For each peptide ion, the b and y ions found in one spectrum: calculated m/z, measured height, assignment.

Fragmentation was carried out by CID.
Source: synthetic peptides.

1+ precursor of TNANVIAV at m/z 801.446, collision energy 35
(287.135,1) b3+
(401.276,5) y4+
(500.246,55) b5+
(515.319,2) y5+
(586.356,2) y6+
(613.330,100) b6+
(684.367,68) b7+

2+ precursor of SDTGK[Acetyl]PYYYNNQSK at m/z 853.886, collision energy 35
(476.246,1) y4+
(531.241,21) b5+
(588.770,2) y9++
(590.289,4) y5+
(673.822,4) y10++
(702.333,2) y11++
(753.353,16) y6+
(791.357,3) b7+
(916.416,8) y7+
(954.420,4) b8+
(1079.479,2) y8+
(1117.484,2) b9+
(1176.532,100) y9+

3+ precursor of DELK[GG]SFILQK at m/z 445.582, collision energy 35
(147.113,8) y1+
(194.631,2) y3++
(245.077,55) b2+
(251.173,15) y4++
(275.171,7) y2+
(300.653,31) b4++
(324.708,8) y5++
(344.169,12) b5++
(358.161,18) b3+
(368.224,25) y6++
(388.255,80) y3+
(417.703,58) b6++
(474.245,31) b7++
(489.293,55) y7++
(501.340,85) y4+
(530.787,14) b8++
(545.835,100) y8++
(594.817,25) b9++
(600.299,12) b4+
(610.356,15) y9++
(648.408,14) y5+
(687.331,10) b5+
(735.440,27) y6+
(834.399,11) b6+
(947.483,2) b7+

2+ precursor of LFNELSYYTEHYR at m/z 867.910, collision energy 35
(261.160,1) b2+
(338.182,7) y2+
(375.203,3) b3+
(475.241,18) y3+
(504.245,11) b4+
(604.284,14) y4+
(616.291,3) y9++
(617.329,6) b5+
(680.812,2) y10++
(704.361,3) b6+
(705.331,36) y5+
(737.833,35) y11++
(811.368,12) y12++
(1030.488,3) b8+
(1031.458,49) y7+
(1118.490,100) y8+
(1131.536,1) b9+
(1231.574,30) y9+
(1260.578,1) b10+
(1360.617,7) y10+
(1397.637,6) b11+
(1474.660,7) y11+
(1560.701,4) b12+

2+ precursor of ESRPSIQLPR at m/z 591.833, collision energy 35
(272.172,4) y2+
(373.183,9) b3+
(385.256,2) y3+
(405.745,4) y7++
(483.796,2) y8++
(513.314,4) y4+
(527.312,100) y9++
(626.398,2) y5+
(670.352,1) b6+
(713.430,2) y6+
(798.410,3) b7+
(810.483,37) y7+
(911.495,9) b8+
(1008.547,2) b9+

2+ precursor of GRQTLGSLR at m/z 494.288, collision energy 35
(175.119,54) y1+
(214.130,30) b2+
(216.632,2) y4++
(273.174,2) y5++
(288.203,10) y2+
(342.188,8) b3+
(350.690,3) b7++
(375.235,14) y3+
(387.727,5) y7++
(407.233,13) b8++
(432.257,86) y4+
(443.236,10) b4+
(465.778,21) y8++
(545.341,44) y5+
(556.320,24) b5+
(613.342,21) b6+
(646.388,65) y6+
(700.374,46) b7+
(774.447,100) y7+
(813.458,92) b8+